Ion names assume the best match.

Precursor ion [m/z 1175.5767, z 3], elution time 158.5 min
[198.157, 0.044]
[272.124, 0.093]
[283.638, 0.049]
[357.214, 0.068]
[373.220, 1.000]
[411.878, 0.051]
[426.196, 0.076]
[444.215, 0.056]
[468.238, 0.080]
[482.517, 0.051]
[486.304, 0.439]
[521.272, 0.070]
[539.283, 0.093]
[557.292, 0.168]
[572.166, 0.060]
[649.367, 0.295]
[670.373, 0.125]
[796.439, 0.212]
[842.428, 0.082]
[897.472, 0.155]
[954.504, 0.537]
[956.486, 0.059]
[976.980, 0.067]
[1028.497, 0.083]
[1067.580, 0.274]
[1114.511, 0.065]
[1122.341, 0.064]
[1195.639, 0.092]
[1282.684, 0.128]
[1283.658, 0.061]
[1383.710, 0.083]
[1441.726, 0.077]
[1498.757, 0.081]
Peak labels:
b3	272.124
int. AAIT	357.214
y3	373.220
b5-18	468.238
y4	486.304
int. FYLP	521.272
b6-18	539.283
b6	557.292
y5	649.367
b7	670.373
y6	796.439
b9	842.428
y7	897.472
y8	954.504
y18-18^2	976.980
b10	1028.497
y9	1067.580
y10	1195.639
y11	1282.684
y12	1383.710
y13	1498.757
Candidate sequences:
* EAAITALGDWGLQDIQSGAEDTSQLGTFYLPTR [very strong]
Mods: none; Formula: C155H238N40O54; Calculated monoisotopic mass: 3523.7107 Da; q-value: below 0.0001; Protein: ABC transporter, solute-binding protein (CLOSTASPAR_03726, C0D385); Protein positions: 335-367; Protein's organism: [Clostridium] asparagiforme; Measured neutral mass: 3523.708 Da

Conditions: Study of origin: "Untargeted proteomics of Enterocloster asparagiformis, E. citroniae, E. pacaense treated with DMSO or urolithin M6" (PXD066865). Recorded for this sample: material: cell lysate; treatment: vehicle (DMSO); time: 4 h. Protease for the digest: trypsin. What were the spectra measured on? Orbitrap Fusion.